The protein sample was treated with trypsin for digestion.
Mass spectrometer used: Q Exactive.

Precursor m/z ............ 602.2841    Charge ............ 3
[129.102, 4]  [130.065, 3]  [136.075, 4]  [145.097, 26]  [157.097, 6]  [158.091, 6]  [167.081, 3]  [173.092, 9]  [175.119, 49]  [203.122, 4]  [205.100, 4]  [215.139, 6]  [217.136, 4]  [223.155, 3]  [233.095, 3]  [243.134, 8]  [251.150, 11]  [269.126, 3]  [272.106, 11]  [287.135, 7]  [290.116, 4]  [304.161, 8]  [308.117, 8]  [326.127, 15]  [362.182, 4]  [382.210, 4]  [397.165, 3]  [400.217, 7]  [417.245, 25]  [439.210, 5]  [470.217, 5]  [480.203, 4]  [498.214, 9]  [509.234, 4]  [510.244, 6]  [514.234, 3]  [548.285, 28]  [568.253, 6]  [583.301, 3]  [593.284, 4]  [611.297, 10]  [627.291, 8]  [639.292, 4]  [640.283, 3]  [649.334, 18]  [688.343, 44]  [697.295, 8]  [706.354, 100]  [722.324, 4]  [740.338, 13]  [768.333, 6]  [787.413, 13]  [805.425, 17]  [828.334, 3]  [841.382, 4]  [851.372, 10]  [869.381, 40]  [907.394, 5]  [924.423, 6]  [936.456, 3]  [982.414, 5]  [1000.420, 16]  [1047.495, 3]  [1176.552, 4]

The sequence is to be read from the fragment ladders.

A neutral mass of 1803.830 Da follows from the precursor at m/z 602.2841 with charge 3+.

From a start of water plus a proton (19.018), the y ions read from the C-terminal end:
y1 175.119: +156.101 = R
y2 304.161: +129.042 = E
y3 417.245: +113.084 = L/I
y4 548.285: +131.040 = M
y5 649.334: +101.049 = T
y6 706.354: +57.020 = G
y7 805.425: +99.071 = V
y8 936.456: +131.031 = M
Subtracting the last y ion from MH+: 868.38 = a gap that this step does not resolve

The b-ion series, read from the N-terminus, with a start of 1.007 (one proton):
b2 173.092: +172.085 = a mass that would fit A + T
b 498.214: +325.122 = a gap that this step does not resolve
b 611.297: +113.083 = L/I
b 740.338: +129.041 = E
b 869.381: +129.043 = E
b 1000.420: +131.039 = M

Reading, N- to C-terminus: [gap 172.085][gap 325.122]LEEMVGTMLER (unresolved stretches are given as masses). I and L are not distinguished.

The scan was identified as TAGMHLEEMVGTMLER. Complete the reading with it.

172.085: TA, 172.085 by calculation
325.122: GMH, 325.121 by calculation
The peptide's calculated mass is 1803.832 Da.

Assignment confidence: almost certain
Fragment matches: 706.354 -> y6 | 175.119 -> y1 | 688.343 -> y6-H2O | 869.381 -> b8 | 548.285 -> y4 | 145.097 -> a2 | 417.245 -> y3 | 649.334 -> y5 | 805.425 -> y7 | 1000.420 -> b9 | 326.127 -> int(GMH) | 787.413 -> y7-H2O | 740.338 -> b7 | 272.106 -> int(GTM-H2O) | 251.150 -> int(HL) | 851.372 -> b8-H2O | 611.297 -> b6 | 173.092 -> b2 | 498.214 -> b5 | 243.134 -> int(LE) | 304.161 -> y2 | 400.217 -> y3-NH3 | 287.135 -> y2-NH3 | 157.097 -> int(VG) | 158.091 -> y1-NH3 | 215.139 -> int(LE-CO) | 982.414 -> b9-H2O | 439.210 -> int(GMHL) | 470.217 -> a5 | 480.203 -> b5-H2O | 290.116 -> int(GTM) | 841.382 -> a8 | 509.234 -> int(HLEE) | 129.102 -> int(VG-CO) | 205.100 -> int(TM-CO) | 593.284 -> b6-H2O | 722.324 -> b7-H2O | 233.095 -> int(TM) | 936.456 -> y8 | 223.155 -> int(HL-CO) | 397.165 -> int(AGMH) | 583.301 -> a6 | 1047.495 -> y9-H2O